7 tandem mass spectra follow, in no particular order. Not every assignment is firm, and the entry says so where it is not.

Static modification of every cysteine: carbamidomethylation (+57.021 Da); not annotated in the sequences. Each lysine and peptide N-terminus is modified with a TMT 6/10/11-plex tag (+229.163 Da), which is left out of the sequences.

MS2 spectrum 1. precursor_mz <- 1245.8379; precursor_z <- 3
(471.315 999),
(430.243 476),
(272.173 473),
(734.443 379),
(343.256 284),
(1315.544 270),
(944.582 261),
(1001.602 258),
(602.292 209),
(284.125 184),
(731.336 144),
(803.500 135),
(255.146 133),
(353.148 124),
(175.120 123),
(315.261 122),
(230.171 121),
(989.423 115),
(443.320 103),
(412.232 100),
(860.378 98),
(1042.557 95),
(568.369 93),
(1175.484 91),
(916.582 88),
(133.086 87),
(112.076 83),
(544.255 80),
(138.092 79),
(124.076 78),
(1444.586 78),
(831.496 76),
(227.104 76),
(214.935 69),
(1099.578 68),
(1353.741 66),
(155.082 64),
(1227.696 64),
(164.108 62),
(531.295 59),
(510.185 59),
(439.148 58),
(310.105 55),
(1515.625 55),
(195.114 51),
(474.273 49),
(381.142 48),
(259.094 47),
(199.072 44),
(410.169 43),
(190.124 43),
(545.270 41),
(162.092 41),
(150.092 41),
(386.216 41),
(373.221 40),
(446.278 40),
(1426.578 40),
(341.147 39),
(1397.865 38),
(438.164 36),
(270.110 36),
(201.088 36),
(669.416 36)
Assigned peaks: y1 (175.12), y2 (272.17), y3 (373.22), y4 (430.24), y5 (545.27), y6 (602.29), y7 (731.34), y8 (860.38), y9 (989.42), y11 (1175.48), b1 (343.26), b2 (471.32), b3 (568.37), b7 (1042.56), b8 (1099.58), y2-NH3 (255.15), y4-H2O (412.23), y13-H3PO4 (1315.54), y14-H3PO4 (1444.59), y15-H3PO4 (1515.63), b5-H3PO4 (734.44), b6-H3PO4 (831.50), b7-H3PO4 (944.58), b8-H3PO4 (1001.60), b10-H3PO4 (1227.70), a1 (315.26), a2 (443.32), internal GP (155.08), internal PP (195.11), internal EA (201.09), internal PE (227.10), internal EE (259.09), internal GPE (284.13), internal GPEG (341.15), cleaved tag (230.17)
Proposed peptide: LQPPS(ph)PLGPEGS(ph)VEESEAEAS(ph)GEEEEGDGTPR
P(correct): 55%
Competing matches: LQPPS(ph)PLGPEGSVEES(ph)EAEAS(ph)GEEEEGDGTPR (45%)
Localization is not certain.
Precursor neutral mass: 3734.492 Da

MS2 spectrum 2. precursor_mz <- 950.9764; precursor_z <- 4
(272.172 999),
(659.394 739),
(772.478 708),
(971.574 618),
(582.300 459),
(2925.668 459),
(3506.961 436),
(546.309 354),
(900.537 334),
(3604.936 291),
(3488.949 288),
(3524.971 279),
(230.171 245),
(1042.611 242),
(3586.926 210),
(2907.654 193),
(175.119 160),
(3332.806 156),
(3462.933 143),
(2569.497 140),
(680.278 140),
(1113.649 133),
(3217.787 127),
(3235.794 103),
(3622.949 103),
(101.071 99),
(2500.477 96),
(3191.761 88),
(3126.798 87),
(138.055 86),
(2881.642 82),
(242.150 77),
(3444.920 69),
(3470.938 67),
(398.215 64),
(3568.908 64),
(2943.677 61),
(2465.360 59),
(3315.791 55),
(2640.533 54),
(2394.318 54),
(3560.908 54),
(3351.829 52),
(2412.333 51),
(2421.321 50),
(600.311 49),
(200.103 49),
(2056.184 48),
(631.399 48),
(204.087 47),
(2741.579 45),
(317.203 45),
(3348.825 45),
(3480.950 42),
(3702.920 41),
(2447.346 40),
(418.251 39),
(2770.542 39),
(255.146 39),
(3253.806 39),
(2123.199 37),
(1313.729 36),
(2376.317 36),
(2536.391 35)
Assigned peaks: y1 (175.12), y2 (272.17), y6 (680.28), b1 (317.20), b2 (418.25), b3 (546.31), b4 (659.39), b5 (772.48), b6 (900.54), b7 (971.57), b8 (1042.61), b9 (1113.65), b11 (1313.73), b16 (2056.18), b18 (2500.48), y2-NH3 (255.15), y4-H3PO4 (398.22), y6-H3PO4 (582.30), b19-H3PO4 (2569.50), b20-H3PO4 (2640.53), b21-H3PO4 (2741.58), a4 (631.40), internal QA (200.10), internal QL (242.15), imm Q (101.07), cleaved tag (230.17)
Proposed peptide: STQLLQAAAAEASLNKSKS(ph)ATTT(ph)PSGS(ph)PR
P(correct): 35%
Competing matches: STQLLQAAAAEASLNKSKSAT(ph)TT(ph)PSGS(ph)PR (15%); STQLLQAAAAEASLNKS(ph)KSATTT(ph)PSGS(ph)PR (10%); STQLLQAAAAEASLNKSKS(ph)ATT(ph)TPSGS(ph)PR (5%)
Localization is not certain.
Precursor neutral mass: 3799.876 Da

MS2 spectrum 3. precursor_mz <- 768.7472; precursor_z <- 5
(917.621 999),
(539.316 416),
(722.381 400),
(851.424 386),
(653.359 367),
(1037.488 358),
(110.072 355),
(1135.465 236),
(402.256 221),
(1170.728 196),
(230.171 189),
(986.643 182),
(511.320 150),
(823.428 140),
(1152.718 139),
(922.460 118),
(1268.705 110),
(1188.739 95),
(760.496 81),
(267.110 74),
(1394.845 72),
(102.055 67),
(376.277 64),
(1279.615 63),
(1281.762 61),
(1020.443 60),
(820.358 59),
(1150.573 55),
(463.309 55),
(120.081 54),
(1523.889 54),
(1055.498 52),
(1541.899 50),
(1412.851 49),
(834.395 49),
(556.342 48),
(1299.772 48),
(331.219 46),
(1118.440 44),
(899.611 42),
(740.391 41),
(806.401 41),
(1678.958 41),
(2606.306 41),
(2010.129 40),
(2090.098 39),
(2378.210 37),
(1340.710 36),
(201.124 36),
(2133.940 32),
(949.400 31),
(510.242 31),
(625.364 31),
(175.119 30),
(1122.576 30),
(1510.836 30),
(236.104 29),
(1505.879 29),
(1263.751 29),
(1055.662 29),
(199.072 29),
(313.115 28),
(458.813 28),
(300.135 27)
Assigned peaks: y1 (376.28), y2 (463.31), y4 (917.62), y7 (1268.71), y9 (1510.84), b1 (331.22), b2 (402.26), b3 (539.32), b4 (653.36), b5 (820.36), b6 (949.40), b7 (1020.44), b8 (1135.47), y4-H2O (899.61), y5-H3PO4 (986.64), y7-H3PO4 (1170.73), y8-H3PO4 (1299.77), y9-H3PO4 (1412.85), y10-H3PO4 (1541.90), y11-H3PO4 (1678.96), b5-H3PO4 (722.38), b6-H3PO4 (851.42), b7-H3PO4 (922.46), b8-H3PO4 (1037.49), b8-NH3 (1118.44), b9-H3PO4 (1150.57), b10-H3PO4 (1279.62), a3 (511.32), a4 (625.36), internal EH (267.11), internal PSS(ph)PK (806.40), imm E (102.06), imm H (110.07), imm F (120.08), cleaved tag (230.17)
Proposed peptide: TAHNS(ph)EADLEES(ph)FNEHELEPSS(ph)PKSK
P(correct): 98%
Chemical formula: C146[13C]12H249N37[15N]3O64P3
Explained intensity: 80%
Bond coverage: 13 of 25
Precursor neutral mass: 3838.700 Da

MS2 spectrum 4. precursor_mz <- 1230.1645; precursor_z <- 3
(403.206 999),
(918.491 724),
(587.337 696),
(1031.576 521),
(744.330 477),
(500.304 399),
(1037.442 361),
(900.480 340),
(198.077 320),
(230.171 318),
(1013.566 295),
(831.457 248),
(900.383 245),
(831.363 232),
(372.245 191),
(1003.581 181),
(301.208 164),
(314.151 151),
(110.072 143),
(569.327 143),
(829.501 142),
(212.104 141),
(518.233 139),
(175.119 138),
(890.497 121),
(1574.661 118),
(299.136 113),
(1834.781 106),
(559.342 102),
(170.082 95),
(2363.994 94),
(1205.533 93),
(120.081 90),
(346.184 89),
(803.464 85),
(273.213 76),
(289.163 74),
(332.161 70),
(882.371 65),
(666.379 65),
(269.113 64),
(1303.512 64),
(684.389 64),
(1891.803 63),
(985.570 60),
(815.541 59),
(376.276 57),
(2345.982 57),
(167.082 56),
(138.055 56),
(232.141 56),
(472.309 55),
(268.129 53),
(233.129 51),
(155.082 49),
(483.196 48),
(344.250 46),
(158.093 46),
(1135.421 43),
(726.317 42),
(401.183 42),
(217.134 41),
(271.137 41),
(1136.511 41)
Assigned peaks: y1 (175.12), y2 (232.14), y3 (289.16), y4 (346.18), y5 (403.21), y6 (518.23), y8 (744.33), y9 (831.36), y11 (1135.42), b1 (301.21), b2 (372.25), b3 (500.30), b4 (587.34), b5 (684.39), b6 (831.46), b7 (918.49), b8 (1031.58), y1-NH3 (158.09), y8-H2O (726.32), y10-H3PO4 (900.38), y11-H3PO4 (1037.44), y12-H3PO4 (1136.51), y13-H3PO4 (1303.51), b4-H2O (569.33), b5-H2O (666.38), b7-H2O (900.48), b8-H2O (1013.57), a1 (273.21), a2 (344.25), a3 (472.31), a4 (559.34), a6 (803.46), a7 (890.50), a8 (1003.58), internal GP (155.08), internal PN (212.10), internal SPF-H2O (314.15), internal SPF (332.16), imm H (110.07), imm F (120.08), cleaved tag (230.17)
Proposed peptide: AAQSPFSIPNS(ph)SSGPYGSQDS(ph)VHS(ph)SPEDGGGGR
P(correct): 20%
Competing matches: AAQSPFSIPNSS(ph)SGPYGSQDS(ph)VHS(ph)SPEDGGGGR (15%); AAQSPFSIPNSSSGPYGS(ph)QDS(ph)VHS(ph)SPEDGGGGR (15%); AAQSPFSIPNSSS(ph)GPYGSQDS(ph)VHS(ph)SPEDGGGGR (10%)
Localization is not certain.
Precursor neutral mass: 3687.472 Da

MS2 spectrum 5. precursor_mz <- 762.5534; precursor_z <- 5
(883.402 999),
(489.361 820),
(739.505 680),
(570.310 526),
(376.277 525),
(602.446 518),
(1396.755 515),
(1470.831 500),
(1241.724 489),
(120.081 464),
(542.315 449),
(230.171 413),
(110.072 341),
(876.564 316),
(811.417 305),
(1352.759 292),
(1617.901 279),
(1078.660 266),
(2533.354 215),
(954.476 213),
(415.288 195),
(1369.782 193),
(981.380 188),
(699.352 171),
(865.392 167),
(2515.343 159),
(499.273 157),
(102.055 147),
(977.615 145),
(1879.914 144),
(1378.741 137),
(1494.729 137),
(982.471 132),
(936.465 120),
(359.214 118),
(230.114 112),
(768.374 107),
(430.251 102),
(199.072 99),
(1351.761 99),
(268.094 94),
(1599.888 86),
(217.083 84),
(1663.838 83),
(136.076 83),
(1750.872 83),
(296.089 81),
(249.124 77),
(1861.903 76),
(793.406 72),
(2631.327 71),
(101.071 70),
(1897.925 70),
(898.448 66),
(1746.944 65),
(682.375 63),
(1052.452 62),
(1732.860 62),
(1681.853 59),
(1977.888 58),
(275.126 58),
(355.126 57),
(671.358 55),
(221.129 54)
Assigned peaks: y1 (376.28), y2 (489.36), y3 (602.45), y4 (739.51), y5 (876.56), y6 (977.62), y7 (1078.66), y8 (1241.72), y9 (1369.78), y10 (1470.83), y11 (1617.90), y12 (1746.94), y18 (2631.33), b1 (359.21), b2 (430.25), y9-H2O (1351.76), y9-NH3 (1352.76), y11-H2O (1599.89), y18-H3PO4 (2533.35), b3-H3PO4 (499.27), b4-H3PO4 (570.31), b5-H3PO4 (699.35), b7-H3PO4 (981.38), b10-H3PO4 (1494.73), internal SE-H2O (199.07), internal SE (217.08), internal FT-CO (221.13), internal TQ (230.11), internal FT (249.12), internal HH (275.13), internal GK (415.29), imm Q (101.07), imm E (102.06), imm H (110.07), imm F (120.08), imm Y (136.08), cleaved tag (230.17)
Proposed peptide: EAS(ph)AES(ph)DVGKSSES(ph)EFTQYTTHHILK
P(correct): 35%
Competing matches: EAS(ph)AES(ph)DVGKSS(ph)ESEFTQYTTHHILK (30%); EAS(ph)AES(ph)DVGKS(ph)SESEFTQYTTHHILK (20%)
Localization is not certain.
Precursor neutral mass: 3807.731 Da

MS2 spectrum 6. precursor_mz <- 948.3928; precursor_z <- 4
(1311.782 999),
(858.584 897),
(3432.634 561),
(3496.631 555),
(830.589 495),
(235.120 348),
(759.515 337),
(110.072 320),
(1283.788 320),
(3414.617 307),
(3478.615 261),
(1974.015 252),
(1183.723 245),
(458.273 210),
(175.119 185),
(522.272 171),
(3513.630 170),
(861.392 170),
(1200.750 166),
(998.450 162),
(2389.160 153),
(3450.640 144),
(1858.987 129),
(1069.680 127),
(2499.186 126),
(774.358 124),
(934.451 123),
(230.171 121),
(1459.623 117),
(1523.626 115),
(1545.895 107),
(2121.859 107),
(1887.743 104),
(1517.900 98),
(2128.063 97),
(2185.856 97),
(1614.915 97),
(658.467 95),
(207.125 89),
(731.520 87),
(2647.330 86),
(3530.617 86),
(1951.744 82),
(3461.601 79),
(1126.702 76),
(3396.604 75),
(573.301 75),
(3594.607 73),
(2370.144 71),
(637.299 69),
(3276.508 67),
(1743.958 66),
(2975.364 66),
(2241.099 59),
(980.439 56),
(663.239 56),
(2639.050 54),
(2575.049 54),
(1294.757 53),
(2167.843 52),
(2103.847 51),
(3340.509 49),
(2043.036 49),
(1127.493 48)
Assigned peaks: y1 (175.12), y4 (522.27), y5 (637.30), y6 (774.36), y7 (861.39), y8 (998.45), y9 (1127.49), b2 (658.47), b3 (759.52), b4 (858.58), b6 (1069.68), b7 (1126.70), b8 (1183.72), b9 (1311.78), b11 (1545.90), y4-CH4SO (458.27), y5-CH4SO (573.30), y8-CH4SO (934.45), y8-H2O (980.44), b9-NH3 (1294.76), b12-H3PO4 (1614.92), b13-H3PO4 (1743.96), b14-H3PO4 (1858.99), b15-H3PO4 (1974.02), a3 (731.52), a4 (830.59), a9 (1283.79), a11 (1517.90), internal PH-CO (207.13), internal PH (235.12), imm H (110.07), cleaved tag (230.17)
Proposed peptide: AKTVPNGGQPHS(ph)EDDS(ph)S(ph)EEEHSHDSM(ox)IR
P(correct): 95%
Chemical formula: C139[13C]8H233N42[15N]2O65P3S
Explained intensity: 62%
Bond coverage: 15 of 27
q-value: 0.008
Precursor neutral mass: 3789.542 Da

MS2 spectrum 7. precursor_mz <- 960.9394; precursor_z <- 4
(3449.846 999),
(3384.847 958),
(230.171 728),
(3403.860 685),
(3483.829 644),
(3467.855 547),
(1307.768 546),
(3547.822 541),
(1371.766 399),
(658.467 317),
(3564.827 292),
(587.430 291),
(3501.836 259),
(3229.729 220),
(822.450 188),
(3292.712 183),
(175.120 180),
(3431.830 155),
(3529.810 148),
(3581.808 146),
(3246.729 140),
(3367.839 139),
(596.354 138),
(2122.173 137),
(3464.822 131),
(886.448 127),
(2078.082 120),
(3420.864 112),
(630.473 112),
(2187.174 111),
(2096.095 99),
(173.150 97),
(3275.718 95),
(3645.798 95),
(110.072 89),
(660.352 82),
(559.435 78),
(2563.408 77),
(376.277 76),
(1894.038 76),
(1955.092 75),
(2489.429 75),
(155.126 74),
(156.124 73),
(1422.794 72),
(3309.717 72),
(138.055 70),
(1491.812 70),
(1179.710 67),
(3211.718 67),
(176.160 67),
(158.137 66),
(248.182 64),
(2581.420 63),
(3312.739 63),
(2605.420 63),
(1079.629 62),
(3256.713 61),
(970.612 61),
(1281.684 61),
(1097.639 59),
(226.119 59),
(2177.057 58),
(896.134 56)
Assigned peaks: y1 (175.12), y6 (660.35), y8 (886.45), y11 (1371.77), b1 (587.43), b2 (658.47), y6-CH4SO (596.35), y8-CH4SO (822.45), y9-CH4SO (1179.71), y11-CH4SO (1307.77), y12-CH4SO (1422.79), b7-H3PO4 (1097.64), a1 (559.44), a2 (630.47), cleaved tag (230.17)
Proposed peptide: KAPS(ph)ASDS(ph)DS(ph)KADS(ph)DGAKPEPVAM(ox)AR
P(correct): 45%
Competing matches: KAPSAS(ph)DS(ph)DS(ph)KADS(ph)DGAKPEPVAM(ox)AR (30%)
Localization is not certain.
Precursor neutral mass: 3839.728 Da

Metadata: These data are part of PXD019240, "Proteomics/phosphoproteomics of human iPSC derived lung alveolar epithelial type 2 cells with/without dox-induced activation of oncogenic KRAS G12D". Sample: Homo sapiens. Proteolysis: trypsin. The mass spectrometer used for acquisition was Q Exactive HF-X. These are deconvoluted peaks, so an ion of higher charge, the precursor included, can appear at its 1+ m/z.